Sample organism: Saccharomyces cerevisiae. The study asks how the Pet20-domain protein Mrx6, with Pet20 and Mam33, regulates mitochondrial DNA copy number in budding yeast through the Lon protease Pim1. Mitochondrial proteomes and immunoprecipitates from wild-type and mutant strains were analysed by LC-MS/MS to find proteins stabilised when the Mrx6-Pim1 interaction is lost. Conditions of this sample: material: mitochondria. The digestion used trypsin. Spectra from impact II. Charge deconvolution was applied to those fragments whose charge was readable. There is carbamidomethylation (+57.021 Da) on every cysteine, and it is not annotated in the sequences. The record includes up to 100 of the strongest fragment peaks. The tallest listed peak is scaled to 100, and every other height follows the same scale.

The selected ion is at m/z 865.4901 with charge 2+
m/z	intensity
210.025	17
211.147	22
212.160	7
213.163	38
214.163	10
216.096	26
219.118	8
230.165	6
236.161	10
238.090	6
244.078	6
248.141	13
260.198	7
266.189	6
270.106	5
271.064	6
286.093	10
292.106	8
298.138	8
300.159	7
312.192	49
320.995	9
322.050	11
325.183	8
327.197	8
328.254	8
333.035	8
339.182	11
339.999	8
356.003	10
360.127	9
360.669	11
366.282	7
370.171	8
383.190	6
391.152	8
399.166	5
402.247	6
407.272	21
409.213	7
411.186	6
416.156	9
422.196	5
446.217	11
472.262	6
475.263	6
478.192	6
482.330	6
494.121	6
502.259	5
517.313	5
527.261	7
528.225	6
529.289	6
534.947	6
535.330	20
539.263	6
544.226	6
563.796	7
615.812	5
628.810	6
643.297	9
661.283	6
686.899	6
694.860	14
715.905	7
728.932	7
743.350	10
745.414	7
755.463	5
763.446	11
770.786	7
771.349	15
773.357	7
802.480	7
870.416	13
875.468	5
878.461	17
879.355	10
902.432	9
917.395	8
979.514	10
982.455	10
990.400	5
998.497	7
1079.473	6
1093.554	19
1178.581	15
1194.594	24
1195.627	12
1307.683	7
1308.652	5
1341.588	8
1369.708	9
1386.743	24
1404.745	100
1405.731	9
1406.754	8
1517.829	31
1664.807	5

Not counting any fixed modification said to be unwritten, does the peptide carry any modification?
No modifications to list.

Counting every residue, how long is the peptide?
It has 15 residues.

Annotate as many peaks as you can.
ion	m/z
y2+ +LK	260.198
y3+ +F	407.272
y4+ +Q	535.330
y6+ +EV	763.446
y7+ +D	878.461
y8+ +T	979.514
y9+ +N	1093.554
y10+ +T	1194.594
y11+ +L	1307.683
y12+ +P	1404.745
y13+ +I	1517.829
b2+ +IV	213.163
y4-H2O+	517.313
y6-H2O+	745.414
y12-H2O+	1386.743
int. PLT	312.192

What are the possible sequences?
  IVIPLTNTDEVQFLK (confidence 99%)

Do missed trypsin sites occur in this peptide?
No.

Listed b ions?
b2.

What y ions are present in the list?
y2, y3, y4, y6, y7, y8, y9, y10, y11, y12 and y13.

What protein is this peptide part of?
Asparagine--tRNA ligase, mitochondrial (SLM5, P25345), residues 65 to 79.